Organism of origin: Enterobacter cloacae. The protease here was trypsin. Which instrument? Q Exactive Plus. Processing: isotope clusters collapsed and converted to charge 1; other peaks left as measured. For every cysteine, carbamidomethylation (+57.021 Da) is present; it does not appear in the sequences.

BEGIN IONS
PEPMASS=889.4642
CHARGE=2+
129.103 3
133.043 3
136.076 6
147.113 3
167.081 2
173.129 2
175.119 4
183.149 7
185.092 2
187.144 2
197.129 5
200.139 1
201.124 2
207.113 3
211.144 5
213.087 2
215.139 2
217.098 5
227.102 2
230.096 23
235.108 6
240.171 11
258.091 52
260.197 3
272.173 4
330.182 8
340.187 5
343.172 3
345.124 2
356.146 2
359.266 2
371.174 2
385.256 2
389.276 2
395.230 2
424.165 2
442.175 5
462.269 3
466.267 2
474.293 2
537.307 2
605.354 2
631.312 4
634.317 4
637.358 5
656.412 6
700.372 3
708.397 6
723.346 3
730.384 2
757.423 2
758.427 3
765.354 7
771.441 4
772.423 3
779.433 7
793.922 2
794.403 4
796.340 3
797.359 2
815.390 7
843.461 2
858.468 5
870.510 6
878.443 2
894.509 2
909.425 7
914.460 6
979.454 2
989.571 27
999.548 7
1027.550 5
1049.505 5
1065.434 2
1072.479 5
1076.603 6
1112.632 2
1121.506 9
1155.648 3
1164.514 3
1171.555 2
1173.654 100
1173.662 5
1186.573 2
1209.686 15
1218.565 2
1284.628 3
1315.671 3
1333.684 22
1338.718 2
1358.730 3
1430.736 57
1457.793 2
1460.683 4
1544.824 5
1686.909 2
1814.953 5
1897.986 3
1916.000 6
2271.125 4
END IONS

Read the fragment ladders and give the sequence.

Neutral precursor mass: 1776.914 Da, from m/z 889.4642 at charge 2+.

Take water plus a proton (19.018) as the start and read the y series from the C-terminus:
y1 147.113: +128.095 = K
y2 260.197: +113.084 = L/I
y3 359.266: +99.069 = V
y4 474.293: +115.027 = D
y5 637.358: +163.065 = Y
y6 708.397: +71.039 = A
y7 779.433: +71.036 = A
y9 989.571: +210.138 = a gap that fits L/I + P (order open)
y10 1076.603: +87.032 = S
y11 1173.654: +97.051 = P
y12 1333.684: +160.030 = C(+57.02)
y13 1430.736: +97.052 = P
End of the y ladder to MH+: 347.19 = a stretch that the mass alone does not identify

Reading, N- to C-terminus: [gap 347.19]PCPS[gap 210.138]AAYDVLK (unresolved stretches are given as masses). L = Leu or Ile.

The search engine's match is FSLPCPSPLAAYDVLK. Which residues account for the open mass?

Gap 347.19 -> FSL (347.185)
Gap 210.138 -> PL (210.137)
The peptide's calculated mass is 1776.912 Da.

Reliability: almost certain
Matched peaks: 129.103 [y1-H2O]; 133.043 [imm. C(cam)]; 136.076 [imm. Y]; 147.113 [y1]; 167.081 [internal PS-H2O]; 173.129 [internal SL-CO]; 183.149 [internal LP-CO]; 185.092 [internal PS]; 201.124 [internal SL]; 207.113 [a2]; 211.144 [internal LP]; 217.098 [b2-H2O]; 230.096 [internal PC-CO]; 235.108 [b2]; 258.091 [internal PC]; 260.197 [y2]; 330.182 [b3-H2O]; 345.124 [internal CPS]; 359.266 [y3]; 371.174 [internal LPC]; 395.230 [internal PSPL]; 442.175 [internal PCPS]; 466.267 [internal PSPLA]; 474.293 [y4]; 537.307 [internal PSPLAA]; 631.312 [internal PLAAYD]; 637.358 [y5]; 708.397 [y6]; 779.433 [y7]; 989.571 [y9]; 1076.603 [y10]; 1155.648 [y11-H2O]; 1173.654 [y11]; 1315.671 [y12-H2O]; 1333.684 [y12]; 1430.736 [y13]